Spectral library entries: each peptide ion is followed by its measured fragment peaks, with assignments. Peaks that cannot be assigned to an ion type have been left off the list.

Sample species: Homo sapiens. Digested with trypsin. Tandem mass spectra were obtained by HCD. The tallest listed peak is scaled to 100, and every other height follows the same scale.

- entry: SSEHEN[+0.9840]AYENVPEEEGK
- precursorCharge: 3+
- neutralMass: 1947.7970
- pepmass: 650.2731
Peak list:
136.076 : 100 [Y immonium]
147.113 : 11 [y1]
186.124 : 21 [y2-H2O]
199.108 : 45 [internal-PE-CO]
204.135 : 32 [y2]
227.103 : 50 [internal-PE]
241.082 : 11 [internal-EE-H2O]
249.099 : 12 [internal-EH-H2O]
259.093 : 7 [internal-EE]
267.109 : 23 [internal-EH]
315.166 : 22 [y3-H2O]
333.176 : 10 [y3]
344.660 : 6 [y6 2+]
356.144 : 29 [internal-PEE]
396.153 : 6 [internal-EHE]
441.174 : 20 [b4]
444.210 : 5 [y4-H2O]
462.220 : 9 [y4]
485.188 : 11 [internal-PEEE]
570.214 : 24 [b5]
573.256 : 7 [y5-H2O]
591.263 : 7 [y5]
685.247 : 34 [b6]
688.315 : 55 [y6]
728.288 : 19 [a7]
738.277 : 8 [b7-H2O]
756.279 : 34 [b7]
$$$$
Probability correct: 99%